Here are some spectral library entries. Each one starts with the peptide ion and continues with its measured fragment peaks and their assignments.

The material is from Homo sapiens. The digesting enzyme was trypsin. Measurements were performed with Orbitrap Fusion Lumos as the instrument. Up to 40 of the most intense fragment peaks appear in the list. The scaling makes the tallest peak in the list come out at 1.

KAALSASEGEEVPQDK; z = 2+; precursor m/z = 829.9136
ion at 223.154, 0.05
ion at 226.117, 0.11 [internal PQ]
ion at 251.149, 0.09
ion at 262.138, 0.13 [y2]
ion at 267.108, 0.12
ion at 271.175, 0.06 [b3]
ion at 317.218, 0.09
ion at 341.144, 0.13 [internal PQD]
ion at 356.264, 0.06 [a4]
ion at 380.192, 0.05
ion at 384.260, 0.08 [b4]
ion at 390.197, 0.05 [y3]
ion at 414.176, 0.05
ion at 442.172, 0.06
ion at 452.214, 0.05
ion at 454.277, 0.24
ion at 469.240, 0.08 [y4-H2O]
ion at 485.250, 0.22
ion at 487.251, 1.00 [y4]
ion at 513.245, 0.74
ion at 542.330, 0.06 [b6]
ion at 583.320, 0.10
ion at 586.319, 0.09 [y5]
ion at 598.335, 0.24
ion at 626.330, 0.63
ion at 683.351, 0.13
ion at 701.363, 0.07
ion at 730.392, 0.05
ion at 758.402, 0.05 [b8]
ion at 811.446, 0.12
ion at 901.428, 0.08 [y8]
ion at 944.470, 0.05 [b10]
ion at 1073.513, 0.19 [b11]
ion at 1117.503, 0.11 [y10]
ion at 1154.570, 0.05 [b12-H2O]
ion at 1172.583, 0.33 [b12]
ion at 1188.541, 0.09 [y11]
ion at 1275.575, 0.19 [y12]
ion at 1388.654, 0.05 [y13]
ion at 1459.691, 0.06 [y14]
Conf.: 0.99

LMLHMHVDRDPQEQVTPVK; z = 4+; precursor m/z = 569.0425
ion at 169.133, 1.00 [internal PV-CO]
ion at 178.196, 0.13
ion at 197.128, 0.11 [internal PV]
ion at 217.137, 0.69 [a2]
ion at 223.155, 0.10 [internal LH-CO]
ion at 245.131, 0.15 [b2]
ion at 246.181, 0.08 [y2]
ion at 251.150, 0.34 [internal LH]
ion at 269.107, 0.11 [internal HM]
ion at 343.234, 0.96 [y3]
ion at 382.191, 0.33 [b6++]
ion at 444.282, 0.25 [y4]
ion at 520.283, 0.13
ion at 543.348, 0.09 [y5]
ion at 559.786, 0.12
ion at 600.345, 0.08
ion at 639.318, 0.41 [y16+++]
ion at 669.329, 0.10
ion at 677.013, 0.49 [y17+++]
ion at 706.363, 0.10 [y12++]
ion at 720.691, 0.43 [y18+++]
ion at 737.351, 0.10 [b12++]
ion at 743.843, 0.11
ion at 745.333, 0.08
ion at 754.335, 0.10
ion at 755.892, 0.15 [y13++]
ion at 793.373, 0.10 [b13-NH3++]
ion at 800.451, 0.09 [y7]
ion at 801.873, 0.16 [b13++]
ion at 809.362, 0.10
ion at 824.422, 0.43 [y14++]
ion at 834.897, 0.08
ion at 843.901, 0.08
ion at 859.394, 0.10
ion at 865.903, 0.18 [b14++]
ion at 881.444, 0.09 [y15-NH3++]
ion at 889.941, 0.46 [y15++]
ion at 891.430, 0.08
ion at 909.424, 0.09
ion at 1025.559, 0.16 [y9]
Conf.: 0.99